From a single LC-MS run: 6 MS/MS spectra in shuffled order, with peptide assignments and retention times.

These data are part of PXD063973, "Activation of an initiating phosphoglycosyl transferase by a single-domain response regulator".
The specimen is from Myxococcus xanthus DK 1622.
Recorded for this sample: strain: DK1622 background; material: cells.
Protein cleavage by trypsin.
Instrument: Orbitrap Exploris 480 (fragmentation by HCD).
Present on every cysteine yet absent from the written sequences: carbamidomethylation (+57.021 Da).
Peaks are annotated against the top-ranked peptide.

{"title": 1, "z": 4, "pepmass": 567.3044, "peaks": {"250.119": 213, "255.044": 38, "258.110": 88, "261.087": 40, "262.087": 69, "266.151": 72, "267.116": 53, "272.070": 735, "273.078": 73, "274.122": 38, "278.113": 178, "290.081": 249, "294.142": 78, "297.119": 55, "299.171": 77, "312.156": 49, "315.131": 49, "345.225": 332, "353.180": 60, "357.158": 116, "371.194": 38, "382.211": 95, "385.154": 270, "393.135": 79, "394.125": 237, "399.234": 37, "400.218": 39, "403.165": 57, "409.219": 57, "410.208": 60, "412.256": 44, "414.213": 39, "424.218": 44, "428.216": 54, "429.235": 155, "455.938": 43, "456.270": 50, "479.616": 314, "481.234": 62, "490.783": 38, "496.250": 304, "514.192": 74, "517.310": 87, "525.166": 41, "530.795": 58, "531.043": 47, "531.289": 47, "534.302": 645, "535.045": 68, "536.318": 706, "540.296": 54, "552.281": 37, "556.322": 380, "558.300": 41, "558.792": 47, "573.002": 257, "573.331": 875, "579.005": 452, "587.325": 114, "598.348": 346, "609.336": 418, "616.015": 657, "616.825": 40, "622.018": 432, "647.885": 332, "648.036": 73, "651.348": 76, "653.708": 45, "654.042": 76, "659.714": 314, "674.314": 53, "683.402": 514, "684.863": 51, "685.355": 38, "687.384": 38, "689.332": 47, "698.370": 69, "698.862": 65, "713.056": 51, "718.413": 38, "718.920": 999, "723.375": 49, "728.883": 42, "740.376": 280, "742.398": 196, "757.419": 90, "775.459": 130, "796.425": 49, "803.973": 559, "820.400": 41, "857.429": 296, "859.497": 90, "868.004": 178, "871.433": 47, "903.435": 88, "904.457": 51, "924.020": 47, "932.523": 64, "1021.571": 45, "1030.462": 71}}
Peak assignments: 345.225 -> y3, 757.419 -> y7, 534.302 -> y10^2, 598.348 -> y11^2, 399.234 -> y11^3, 647.885 -> y12^2, 683.402 -> y13^2, 455.938 -> y13^3, 718.920 -> y14^2, 479.616 -> y14^3, 775.459 -> y15^2, 517.310 -> y15^3, 803.973 -> y16^2, 536.318 -> y16^3, 868.004 -> y17^2, 579.005 -> y17^3, 932.523 -> y18^2, 622.018 -> y18^3, 659.714 -> y19^3, 713.056 -> y20^3, 535.045 -> y20^4, 290.081 -> b2, 403.165 -> b3, 859.497 -> y17-17^2, 272.070 -> b2-18, 385.154 -> b3-18, 514.192 -> b4-18, 262.087 -> a2, 258.110 -> int. EQ, 274.122 -> int. CL, 297.119 -> int. EQG-18, 299.171 -> int. QGI, 315.131 -> int. EQG, 353.180 -> int. LEQ-18, 371.194 -> int. LEQ, 428.216 -> int. LEQG, 429.235 -> int. ISDI, 456.270 -> y13^3 iso1
What it could be: {"ECLEQGIAAVKPGRPISDIGR": "confident, 99%"}
tR = 22.5 min

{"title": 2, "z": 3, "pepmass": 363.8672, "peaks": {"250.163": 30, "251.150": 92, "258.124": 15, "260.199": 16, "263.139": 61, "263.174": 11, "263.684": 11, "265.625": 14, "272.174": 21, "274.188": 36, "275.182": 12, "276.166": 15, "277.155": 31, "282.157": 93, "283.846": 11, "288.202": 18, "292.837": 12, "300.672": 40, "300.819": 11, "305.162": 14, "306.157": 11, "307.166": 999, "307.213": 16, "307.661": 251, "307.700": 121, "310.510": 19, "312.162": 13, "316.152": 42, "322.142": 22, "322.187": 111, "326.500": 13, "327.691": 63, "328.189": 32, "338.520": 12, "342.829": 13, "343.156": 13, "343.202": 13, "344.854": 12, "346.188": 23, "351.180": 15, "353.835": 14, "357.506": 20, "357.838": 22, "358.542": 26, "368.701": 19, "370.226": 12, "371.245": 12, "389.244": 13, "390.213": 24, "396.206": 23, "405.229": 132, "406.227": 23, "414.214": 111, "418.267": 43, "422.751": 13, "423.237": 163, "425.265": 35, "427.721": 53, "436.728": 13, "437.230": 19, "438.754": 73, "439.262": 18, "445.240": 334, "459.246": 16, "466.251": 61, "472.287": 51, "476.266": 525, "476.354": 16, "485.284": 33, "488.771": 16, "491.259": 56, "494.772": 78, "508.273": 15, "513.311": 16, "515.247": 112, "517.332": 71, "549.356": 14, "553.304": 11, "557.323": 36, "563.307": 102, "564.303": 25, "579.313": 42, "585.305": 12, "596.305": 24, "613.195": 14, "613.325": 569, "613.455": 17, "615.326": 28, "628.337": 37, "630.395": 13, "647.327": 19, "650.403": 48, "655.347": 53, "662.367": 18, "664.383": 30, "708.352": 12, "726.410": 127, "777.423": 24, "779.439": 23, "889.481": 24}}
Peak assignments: 274.188 -> y2, 405.229 -> y3, 476.266 -> y4, 613.325 -> y5, 307.166 -> y5^2, 726.410 -> y6, 889.481 -> y7, 445.240 -> y7^2, 494.772 -> y8^2, 596.305 -> y5-17, 436.728 -> y7-17^2, 251.150 -> int. LH, 263.139 -> int. VY, 277.155 -> int. YL, 322.187 -> int. LHA, 414.214 -> int. YLH
What it could be: {"TVYLHAMVR": "confident, 99%"}
tR = 18.1 min

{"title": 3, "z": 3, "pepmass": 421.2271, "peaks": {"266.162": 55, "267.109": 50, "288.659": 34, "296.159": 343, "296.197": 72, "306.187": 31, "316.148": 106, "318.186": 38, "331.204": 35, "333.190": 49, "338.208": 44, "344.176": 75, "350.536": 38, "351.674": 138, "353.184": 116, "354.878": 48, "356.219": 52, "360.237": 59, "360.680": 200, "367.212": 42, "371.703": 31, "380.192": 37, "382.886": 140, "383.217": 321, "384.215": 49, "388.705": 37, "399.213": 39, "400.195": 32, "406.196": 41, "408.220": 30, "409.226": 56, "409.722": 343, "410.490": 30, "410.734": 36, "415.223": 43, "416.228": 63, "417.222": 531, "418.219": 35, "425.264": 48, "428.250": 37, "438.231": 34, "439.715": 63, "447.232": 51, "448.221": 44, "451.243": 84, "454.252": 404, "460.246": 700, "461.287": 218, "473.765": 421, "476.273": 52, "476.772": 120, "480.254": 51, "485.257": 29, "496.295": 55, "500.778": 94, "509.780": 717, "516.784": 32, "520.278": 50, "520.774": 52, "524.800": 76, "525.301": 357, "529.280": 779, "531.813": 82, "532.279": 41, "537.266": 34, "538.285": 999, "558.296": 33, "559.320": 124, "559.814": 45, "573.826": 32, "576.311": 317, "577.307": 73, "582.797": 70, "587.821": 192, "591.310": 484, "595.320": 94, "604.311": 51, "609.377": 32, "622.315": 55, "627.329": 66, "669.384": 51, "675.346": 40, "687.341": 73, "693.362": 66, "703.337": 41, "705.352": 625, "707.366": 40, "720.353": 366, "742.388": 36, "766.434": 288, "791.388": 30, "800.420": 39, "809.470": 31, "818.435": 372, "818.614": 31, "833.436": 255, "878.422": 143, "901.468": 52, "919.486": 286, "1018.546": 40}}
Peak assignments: 360.237 -> y3, 461.287 -> y4, 576.311 -> y5, 288.659 -> y5^2, 705.352 -> y6, 353.184 -> y6^2, 818.435 -> y7, 409.722 -> y7^2, 919.486 -> y8, 460.246 -> y8^2, 1018.546 -> y9, 509.780 -> y9^2, 559.320 -> y10^2, 587.821 -> y11^2, 558.296 -> b11^2, 687.341 -> y6-18, 344.176 -> y6-18^2, 800.420 -> y7-18, 901.468 -> y8-18, 451.243 -> y8-18^2, 500.778 -> y9-18^2, 415.223 -> p-18^3
What it could be: {"SGVVTLEDTGRK": "fairly confident, 90%"}
tR = 14.2 min

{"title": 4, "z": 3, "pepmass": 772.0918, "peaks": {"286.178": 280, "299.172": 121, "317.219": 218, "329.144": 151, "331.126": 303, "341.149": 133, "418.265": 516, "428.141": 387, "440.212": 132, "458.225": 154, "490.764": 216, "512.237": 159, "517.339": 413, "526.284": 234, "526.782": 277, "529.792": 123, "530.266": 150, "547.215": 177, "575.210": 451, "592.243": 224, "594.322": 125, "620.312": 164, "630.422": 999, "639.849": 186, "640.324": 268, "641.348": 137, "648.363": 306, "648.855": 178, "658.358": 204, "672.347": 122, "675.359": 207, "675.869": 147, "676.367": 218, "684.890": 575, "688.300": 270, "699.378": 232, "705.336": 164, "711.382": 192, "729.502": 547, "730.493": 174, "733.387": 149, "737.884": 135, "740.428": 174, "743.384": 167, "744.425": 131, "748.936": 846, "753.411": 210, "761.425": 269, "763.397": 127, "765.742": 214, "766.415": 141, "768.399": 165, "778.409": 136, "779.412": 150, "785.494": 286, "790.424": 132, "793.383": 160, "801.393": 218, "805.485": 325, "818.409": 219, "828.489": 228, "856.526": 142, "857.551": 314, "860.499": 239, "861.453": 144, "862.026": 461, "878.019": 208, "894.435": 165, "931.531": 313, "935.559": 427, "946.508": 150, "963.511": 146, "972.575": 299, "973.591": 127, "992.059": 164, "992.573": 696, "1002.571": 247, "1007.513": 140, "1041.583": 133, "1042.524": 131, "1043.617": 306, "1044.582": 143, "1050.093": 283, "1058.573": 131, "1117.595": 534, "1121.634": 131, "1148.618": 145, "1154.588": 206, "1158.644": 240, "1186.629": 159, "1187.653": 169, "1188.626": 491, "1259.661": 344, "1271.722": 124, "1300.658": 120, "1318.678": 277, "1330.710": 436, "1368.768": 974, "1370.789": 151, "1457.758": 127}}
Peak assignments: 317.219 -> y3, 418.265 -> y4, 517.339 -> y5, 630.422 -> y6, 857.551 -> y8, 972.575 -> y9, 1043.617 -> y10, 1158.644 -> y11, 1271.722 -> y12, 1368.768 -> y13, 684.890 -> y13^2, 748.936 -> y14^2, 805.485 -> y15^2, 862.026 -> y16^2, 935.559 -> y17^2, 992.573 -> y18^2, 1050.093 -> y19^2, 331.126 -> b4, 592.243 -> b6, 818.409 -> b8, 946.508 -> b9, 676.367 -> y13-17^2, 740.428 -> y14-17^2, 1041.583 -> y19-17^2, 428.141 -> b5-17, 575.210 -> b6-17, 688.300 -> b7-17, 801.393 -> b8-17, 766.415 -> p-17^3, 512.237 -> int. PLDAD
What it could be: {"SGADNFLLKPLDADQVLVTLGK": "confident, 99%"}
Likely interfering peptide: TLAAADAAVMLIDAAK (2+, m/z 772.92): 286.178 -> b3, 761.425 -> y7, 860.499 -> y8, 931.531 -> y9, 1002.571 -> y10, 1117.595 -> y11, 1188.626 -> y12, 1330.710 -> y14
tR = 37.7 min

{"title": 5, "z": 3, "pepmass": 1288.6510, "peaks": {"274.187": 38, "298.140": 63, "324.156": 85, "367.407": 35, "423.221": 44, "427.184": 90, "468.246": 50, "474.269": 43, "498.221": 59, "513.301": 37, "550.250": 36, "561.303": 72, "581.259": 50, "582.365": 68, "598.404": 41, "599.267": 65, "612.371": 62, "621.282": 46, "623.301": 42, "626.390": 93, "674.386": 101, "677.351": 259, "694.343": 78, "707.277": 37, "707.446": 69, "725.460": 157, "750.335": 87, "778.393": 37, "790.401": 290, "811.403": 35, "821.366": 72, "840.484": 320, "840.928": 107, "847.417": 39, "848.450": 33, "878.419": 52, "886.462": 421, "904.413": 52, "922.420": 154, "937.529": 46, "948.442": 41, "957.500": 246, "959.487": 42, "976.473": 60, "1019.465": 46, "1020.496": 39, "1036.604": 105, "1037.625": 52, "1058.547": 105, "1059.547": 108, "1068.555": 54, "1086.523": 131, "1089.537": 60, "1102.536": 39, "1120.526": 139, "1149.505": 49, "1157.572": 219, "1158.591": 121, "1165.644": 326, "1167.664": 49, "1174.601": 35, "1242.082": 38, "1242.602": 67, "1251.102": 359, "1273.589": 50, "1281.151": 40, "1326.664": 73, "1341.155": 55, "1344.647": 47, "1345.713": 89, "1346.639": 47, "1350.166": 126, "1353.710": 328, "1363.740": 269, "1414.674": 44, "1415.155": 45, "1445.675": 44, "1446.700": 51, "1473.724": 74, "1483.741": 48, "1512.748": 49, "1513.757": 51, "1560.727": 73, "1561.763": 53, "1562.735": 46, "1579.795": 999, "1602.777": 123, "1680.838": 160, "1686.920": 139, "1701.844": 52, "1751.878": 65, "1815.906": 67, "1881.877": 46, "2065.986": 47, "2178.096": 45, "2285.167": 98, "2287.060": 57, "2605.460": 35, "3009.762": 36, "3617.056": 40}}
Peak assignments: 274.187 -> y2, 474.269 -> y4, 561.303 -> y5, 674.386 -> y6, 886.462 -> y8, 957.500 -> y9, 1086.523 -> y10, 1157.572 -> y11, 1353.710 -> y13, 677.351 -> y13^2, 1579.795 -> y15, 790.401 -> y15^2, 1680.838 -> y16, 840.928 -> y16^2, 1751.878 -> y17, 976.473 -> y19^2, 2178.096 -> y21, 1089.537 -> y21^2, 1251.102 -> y24^2, 1350.166 -> y26^2, 1414.674 -> y27^2, 1512.748 -> y29^2, 513.301 -> b6, 626.390 -> b7, 725.460 -> b8, 840.484 -> b9, 937.529 -> b10, 1036.604 -> b11, 1165.644 -> b12, 1363.740 -> b14, 1686.920 -> b17, 2285.167 -> b23, 1561.763 -> y15-18, 1242.082 -> y24-18^2, 1242.602 -> y24-17^2, 1341.155 -> y26-18^2, 707.446 -> b8-18, 1345.713 -> b14-18, 298.140 -> int. PEA, 324.156 -> int. PPE, 423.221 -> int. PVEP, 427.184 -> int. EPEA, 468.246 -> int. PVAEA, 498.221 -> int. PEAEA, 550.250 -> int. PPEPE, 599.267 -> int. PEAEAT, 623.301 -> int. PEPVAE
What it could be: {"LGALTGLVDPVEPTPPEPEAEATPEPVAEAPDLSAEVR": "confident, 99%"}
tR = 36.1 min

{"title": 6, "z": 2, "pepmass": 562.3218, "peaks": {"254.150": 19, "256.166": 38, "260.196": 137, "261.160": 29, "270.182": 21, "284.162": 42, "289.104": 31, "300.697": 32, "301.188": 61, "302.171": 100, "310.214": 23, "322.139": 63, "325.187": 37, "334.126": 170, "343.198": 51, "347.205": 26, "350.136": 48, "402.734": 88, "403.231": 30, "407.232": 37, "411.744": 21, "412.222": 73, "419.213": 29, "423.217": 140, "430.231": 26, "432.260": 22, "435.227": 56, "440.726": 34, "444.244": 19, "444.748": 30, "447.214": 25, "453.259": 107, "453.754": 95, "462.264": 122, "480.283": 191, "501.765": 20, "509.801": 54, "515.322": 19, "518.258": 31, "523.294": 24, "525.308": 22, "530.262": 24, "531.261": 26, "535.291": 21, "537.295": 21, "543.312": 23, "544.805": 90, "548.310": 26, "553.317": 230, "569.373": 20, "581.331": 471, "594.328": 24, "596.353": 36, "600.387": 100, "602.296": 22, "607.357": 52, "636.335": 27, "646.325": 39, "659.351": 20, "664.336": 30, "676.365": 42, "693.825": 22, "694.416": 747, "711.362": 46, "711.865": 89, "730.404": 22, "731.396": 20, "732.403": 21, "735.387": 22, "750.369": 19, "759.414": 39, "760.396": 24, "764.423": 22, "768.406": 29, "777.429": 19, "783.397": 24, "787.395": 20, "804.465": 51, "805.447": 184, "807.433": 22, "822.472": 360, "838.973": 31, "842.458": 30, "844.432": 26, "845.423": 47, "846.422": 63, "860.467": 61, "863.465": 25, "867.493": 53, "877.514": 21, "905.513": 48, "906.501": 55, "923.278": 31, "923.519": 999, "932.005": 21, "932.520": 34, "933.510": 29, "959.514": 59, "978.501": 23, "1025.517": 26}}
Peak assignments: 260.196 -> y2, 480.283 -> y4, 581.331 -> y5, 694.416 -> y6, 822.472 -> y7, 411.744 -> y7^2, 923.519 -> y8, 462.264 -> y8^2, 302.171 -> b3, 430.231 -> b4, 543.312 -> b5, 804.465 -> y7-18, 805.447 -> y7-17, 402.734 -> y7-18^2, 403.231 -> y7-17^2, 905.513 -> y8-18, 906.501 -> y8-17, 453.259 -> y8-18^2, 453.754 -> y8-17^2, 509.801 -> y9-18^2, 284.162 -> b3-18, 412.222 -> b4-18, 525.308 -> b5-18, 959.514 -> b9-18, 515.322 -> a5, 553.317 -> p-18^2, 322.139 -> int. TGY, 325.187 -> int. LTQ-18, 343.198 -> int. LTQ, 435.227 -> int. LTGY, 444.244 -> int. TQLT
What it could be: {"SLTQLTGYLK": "confident, 99%"}
tR = 27.5 min